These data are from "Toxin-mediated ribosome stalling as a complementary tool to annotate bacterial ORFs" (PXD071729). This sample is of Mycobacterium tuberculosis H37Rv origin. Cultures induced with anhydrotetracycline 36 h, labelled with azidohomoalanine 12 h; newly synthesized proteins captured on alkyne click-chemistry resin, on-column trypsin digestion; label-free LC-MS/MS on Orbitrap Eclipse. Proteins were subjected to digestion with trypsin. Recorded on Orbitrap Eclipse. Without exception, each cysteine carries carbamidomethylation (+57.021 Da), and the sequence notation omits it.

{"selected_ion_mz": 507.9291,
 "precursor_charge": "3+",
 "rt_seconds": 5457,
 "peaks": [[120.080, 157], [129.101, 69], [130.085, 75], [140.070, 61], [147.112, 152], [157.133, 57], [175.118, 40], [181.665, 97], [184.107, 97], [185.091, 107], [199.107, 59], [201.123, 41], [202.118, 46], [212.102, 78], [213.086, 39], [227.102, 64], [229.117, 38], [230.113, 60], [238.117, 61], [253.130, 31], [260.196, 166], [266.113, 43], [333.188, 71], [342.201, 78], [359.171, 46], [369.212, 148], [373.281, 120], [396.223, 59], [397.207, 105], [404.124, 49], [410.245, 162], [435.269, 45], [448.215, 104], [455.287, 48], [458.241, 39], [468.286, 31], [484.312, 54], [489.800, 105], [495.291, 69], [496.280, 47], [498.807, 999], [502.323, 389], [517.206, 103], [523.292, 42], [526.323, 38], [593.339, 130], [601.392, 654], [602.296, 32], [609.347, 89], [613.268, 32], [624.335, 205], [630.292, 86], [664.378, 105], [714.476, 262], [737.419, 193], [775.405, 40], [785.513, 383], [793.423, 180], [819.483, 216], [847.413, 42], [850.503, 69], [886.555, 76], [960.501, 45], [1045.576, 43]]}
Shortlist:
#1 LCDQLVEAGTFIR: 90%
Calculated mass: 1520.7657 Da | Mass error: -0.2 ppm | Explained intensity: 14% | Cleavages seen: 7 of 12 | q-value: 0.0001 | Protein: Phosphoenolpyruvate carboxykinase [GTP] (pckG, P9WIH3) | Taxon: Mycobacterium tuberculosis | Order not fixed by the main ion series: L1-Q4, G9-T10, F11-I12
Marked peaks:
  120.080 immonium F
  175.118 y1
  397.207 y7 2+
  435.269 y3
  517.206 b4
  593.339 y5
  602.296 a5
  613.268 b5-NH3
  630.292 b5
  664.378 y6
  775.405 y7-H2O
  793.423 y7
Probable co-eluting peptide: QTALVELLK, 2+, precursor 507.81. Ions: y1 147.112, b2 230.113, y2 260.196, y3 373.281, y4 502.323, y5 601.392, y6 714.476, y7 785.513, y8 886.555